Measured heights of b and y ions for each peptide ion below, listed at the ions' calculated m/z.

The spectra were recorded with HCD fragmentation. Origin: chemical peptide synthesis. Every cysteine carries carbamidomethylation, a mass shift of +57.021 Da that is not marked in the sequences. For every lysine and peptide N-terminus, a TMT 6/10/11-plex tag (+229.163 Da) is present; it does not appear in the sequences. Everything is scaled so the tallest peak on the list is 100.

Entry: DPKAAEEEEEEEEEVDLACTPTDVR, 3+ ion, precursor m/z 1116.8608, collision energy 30
1051.986,100 [b14++] 1159.034,97 [b16++] 274.187,88 [y2] 345.197,71 [b1] 987.465,57 [b13++] 1101.521,54 [b15++] 858.422,48 [b11++] 919.430,46 [y8]
1147.541,45 [y10] 664.859,40 [b8++] 793.901,40 [b10++] 922.944,40 [b12++] 587.315,35 [y5] 1251.095,34 [b18++] 1502.693,33 [y24++] 1032.514,32 [y9]
848.393,26 [y7] 1246.610,26 [y11] 729.380,22 [b9++] 1215.576,22 [b17++] 175.119,19 [y1] 600.337,19 [b7++]

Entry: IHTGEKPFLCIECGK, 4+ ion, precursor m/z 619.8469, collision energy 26
593.328,100 [y3] 547.978,94 [b10+++] 628.687,88 [b12+++] 722.370,69 [y4] 433.297,62 [y2] 821.463,53 [b10++] 562.845,44 [b6++] 741.448,41 [b9++]
942.526,34 [b12++] 297.168,28 [y3++] 585.672,28 [b11+++] 878.005,28 [b11++] 494.634,25 [b9+++] 456.940,16 [b8+++] 835.455,16 [y5] 376.276,12 [y1]
684.906,12 [b8++] 682.030,9 [b13+++] 361.689,6 [y4++] 375.566,6 [b6+++] 498.246,6 [y6++] 613.668,6 [y11+++] 995.485,6 [y6] 676.849,3 [y9++]

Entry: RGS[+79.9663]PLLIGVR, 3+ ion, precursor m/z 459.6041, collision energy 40
444.293,100 [y4] 175.119,89 [y1] 557.377,83 [y5] 331.209,69 [y3] 767.514,67 [y7] 222.150,55 [b2++] 193.639,46 [b1++] 670.461,25 [y6]
410.718,17 [b5++] 305.649,16 [b3++] 222.650,10 [y4++] 386.271,8 [b1] 274.187,6 [y2] 467.260,6 [b6++] 443.293,5 [b2] 384.261,3 [y7++]
467.760,3 [y8++]

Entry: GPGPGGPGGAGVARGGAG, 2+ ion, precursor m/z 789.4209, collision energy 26
646.329,100 [y17++] 287.192,59 [b1] 659.365,59 [b14++] 441.266,30 [b3] 751.905,28 [b17++] 652.362,22 [b6] 1291.650,19 [y17] 595.340,12 [b5]
926.480,12 [y12] 716.386,11 [b16++] 1137.576,11 [y15] 644.347,9 [y8] 488.258,8 [y6] 983.502,8 [y13] 1090.584,8 [b12] 934.494,7 [b10]
1161.621,7 [b13] 1194.597,7 [y16] 687.876,6 [b15++] 384.244,5 [b2] 261.119,4 [y4] 417.220,4 [y5]

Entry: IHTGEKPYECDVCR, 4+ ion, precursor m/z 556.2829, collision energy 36
562.845,100 [b6++] 709.276,71 [y5] 375.566,60 [b6+++] 1098.434,60 [y8] 838.318,59 [y6] 480.313,55 [b2] 434.218,50 [y3] 343.254,49 [b1]
1001.382,42 [y7] 384.216,36 [b5++] 821.382,36 [y11++] 240.660,35 [b2++] 549.245,33 [y4] 728.350,24 [y9++] 175.119,22 [y1] 291.184,22 [b3++]
319.695,21 [b4++] 549.721,21 [y8++] 335.150,17 [y2] 871.906,17 [y12++] 407.917,16 [b7+++] 767.425,15 [b5] 792.871,10 [y10++] 505.285,9 [b9+++]
757.424,8 [b9++] 462.271,7 [b8+++] 692.903,6 [b8++] 638.382,5 [b4] 355.141,4 [y5++] 596.971,4 [b11+++] 894.953,4 [b11++] 581.361,3 [b3]
611.371,2 [b7++] 683.338,2 [b13+++] 558.629,1 [b10+++]

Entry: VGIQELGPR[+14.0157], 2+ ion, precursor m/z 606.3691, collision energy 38
756.445,100 [b5] 883.500,76 [y8] 456.293,68 [y4] 189.135,61 [y1] 329.239,59 [b1] 499.344,58 [b3] 627.403,53 [b4] 869.529,48 [b6]
926.551,46 [b7] 386.260,45 [b2] 343.209,21 [y3] 713.394,21 [y6] 585.336,15 [y5] 286.187,11 [y2] 826.478,6 [y7] 1023.604,6 [b8]